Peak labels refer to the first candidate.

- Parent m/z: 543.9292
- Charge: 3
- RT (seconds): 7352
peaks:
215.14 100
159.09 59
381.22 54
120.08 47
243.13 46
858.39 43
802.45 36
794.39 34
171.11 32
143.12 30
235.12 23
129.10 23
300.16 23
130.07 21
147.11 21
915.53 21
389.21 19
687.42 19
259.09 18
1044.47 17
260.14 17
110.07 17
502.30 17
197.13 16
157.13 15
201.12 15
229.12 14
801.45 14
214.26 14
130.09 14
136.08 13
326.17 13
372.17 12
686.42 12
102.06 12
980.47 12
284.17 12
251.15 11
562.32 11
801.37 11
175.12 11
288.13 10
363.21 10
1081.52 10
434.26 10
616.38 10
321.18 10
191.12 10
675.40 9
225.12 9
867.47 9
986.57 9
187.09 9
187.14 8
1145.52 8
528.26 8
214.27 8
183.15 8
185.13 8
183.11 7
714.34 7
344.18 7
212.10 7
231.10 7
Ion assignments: 147.11 is y1, 284.17 is y2, 381.22 is y3, 191.12 is y3++, 528.26 is y4, 714.34 is y5, 801.37 is y6, 858.39 is y7, 1044.47 is y8, 1145.52 is y9, 243.13 is b2, 372.17 is b3, 129.10 is y1-H2O, 130.09 is y1-NH3, 363.21 is y3-H2O, 794.39 is y7-CH4SO, 980.47 is y8-CH4SO, 1081.52 is y9-CH4SO, 225.12 is b2-H2O, 215.14 is a2, 344.18 is a3, 102.06 is immonium E, 110.07 is immonium H, 159.09 is immonium W
Best candidate: LEELTWGSWM[+15.9949]PHK
P(correct): 0.99
Lower-ranked matches: n/a
Elemental formula: C75H108N18O21S; Calculated mass: 1628.7657 Da; Error: +0.0 ppm; Share of listed intensity explained: 48%; Precursor neutral mass: 1628.766 Da

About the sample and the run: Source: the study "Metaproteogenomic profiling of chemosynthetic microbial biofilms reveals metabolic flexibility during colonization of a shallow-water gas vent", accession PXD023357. The sample: organism: microbial mat metagenome (Epsilon- and Gammaproteobacteria); material: filamentous microbial biofilm; setting: shallow-water marine gas vent, about 3 m depth; extract: total protein, Laemmli buffer and urea, in-gel trypsin digest; method: label-free nanoLC-MS/MS, C18, Q Exactive HF, data-dependent acquisition. Digestion enzyme: trypsin.